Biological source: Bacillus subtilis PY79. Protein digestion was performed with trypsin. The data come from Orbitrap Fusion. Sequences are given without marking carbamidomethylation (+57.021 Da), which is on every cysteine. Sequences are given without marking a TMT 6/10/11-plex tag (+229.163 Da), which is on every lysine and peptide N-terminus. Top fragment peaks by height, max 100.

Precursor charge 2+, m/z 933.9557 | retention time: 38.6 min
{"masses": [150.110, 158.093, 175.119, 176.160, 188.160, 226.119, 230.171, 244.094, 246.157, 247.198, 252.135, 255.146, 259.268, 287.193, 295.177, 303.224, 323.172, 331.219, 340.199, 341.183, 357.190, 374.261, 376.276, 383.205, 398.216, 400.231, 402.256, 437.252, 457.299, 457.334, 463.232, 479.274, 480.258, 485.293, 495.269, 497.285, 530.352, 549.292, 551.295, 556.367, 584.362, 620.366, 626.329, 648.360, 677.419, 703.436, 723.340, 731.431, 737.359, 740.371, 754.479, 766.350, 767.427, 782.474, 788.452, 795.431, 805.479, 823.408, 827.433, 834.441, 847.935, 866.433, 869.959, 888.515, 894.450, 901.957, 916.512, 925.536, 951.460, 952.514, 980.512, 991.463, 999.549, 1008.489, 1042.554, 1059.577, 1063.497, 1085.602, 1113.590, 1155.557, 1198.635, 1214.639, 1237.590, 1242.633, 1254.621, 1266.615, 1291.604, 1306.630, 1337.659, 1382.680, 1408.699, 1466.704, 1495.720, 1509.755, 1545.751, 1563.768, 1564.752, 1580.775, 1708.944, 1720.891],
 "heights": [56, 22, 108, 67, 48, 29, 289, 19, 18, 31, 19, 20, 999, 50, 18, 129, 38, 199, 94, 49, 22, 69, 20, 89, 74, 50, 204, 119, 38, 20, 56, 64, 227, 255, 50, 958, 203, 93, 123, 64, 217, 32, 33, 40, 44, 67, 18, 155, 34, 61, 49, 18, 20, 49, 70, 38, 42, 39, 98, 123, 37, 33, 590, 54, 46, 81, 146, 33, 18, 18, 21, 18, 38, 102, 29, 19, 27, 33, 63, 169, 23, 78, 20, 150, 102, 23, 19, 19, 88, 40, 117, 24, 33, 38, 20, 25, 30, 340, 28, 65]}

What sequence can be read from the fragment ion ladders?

Charge 2+ and m/z 933.9557 put the neutral mass of the precursor at 1865.897 Da.

y series, reading in from the C-terminus, initial value water plus a proton (19.018):
y1 175.119: +156.101 = R
y2 246.157: +71.038 = A
y4 400.231: +154.074 = perhaps G + P (order unknown)
y5 497.285: +97.054 = P
y6 626.329: +129.044 = E
y7 740.371: +114.042 = N
MH+ - last y ion: 1126.53 = a gap (residues unknown)

Series: b; read from: N-terminus; start: a proton (1.007):
b1 331.219: +330.212 = T with the terminal +229.16
b2 402.256: +71.037 = A
b3 549.292: +147.036 = M(+15.99)
b4 648.360: +99.068 = V
b5 795.431: +147.071 = F
b7 980.512: +185.081 = perhaps A + N, or G + Q (order unknown)
b(n) 1564.752: +584.240 = a gap (residues unknown)
Remainder from the last b ion to MH+ minus water: 284.14 = perhaps F + H, or Q + R (order unknown)

From b 980.512, y 740.371 and the neutral mass: 147.03 = M(+15.99)
From b 1564.752, y 400.231 and the neutral mass: 97.07 = P
From b 1564.752, y 246.157 and the neutral mass: 57.00 = G

Result: TAM(ox)VF<gap 185.081>M(ox)NEPPGAR, incomplete where a mass is shown.

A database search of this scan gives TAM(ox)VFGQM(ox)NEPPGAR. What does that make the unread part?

GQ weighs 185.080, for the gap of 185.081.
Whole peptide: calculated 1865.897 Da, measured 1865.897.

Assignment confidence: confident, 99%
Interpreted peaks:
175.119: y1 +R
246.157: y2 +A
400.231: y4 +PG
497.285: y5 +P
626.329: y6 +E
740.371: y7 +N
331.219: b1 +T
402.256: b2 +A
549.292: b3 +M(ox)
648.360: b4 +V
795.431: b5 +F
980.512: b7 +GQ
1564.752: b12
158.093: y1-NH3
383.205: y4-NH3
480.258: y5-NH3
723.340: y7-NH3
823.408: y8-CH4SO
1008.489: y10-CH4SO
1155.557: y11-CH4SO
1254.621: y12-CH4SO
485.293: b3-CH4SO
584.362: b4-CH4SO
731.431: b5-CH4SO
788.452: b6-CH4SO
834.441: b6-H2O
916.512: b7-CH4SO
1306.630: b10-CH4SO
303.224: a1
374.261: a2
620.366: a4
952.514: a7
901.957: prec-CH4SO^2
226.119: int. PGA
252.135: int. PPG
323.172: int. PPGA
230.171: tag ion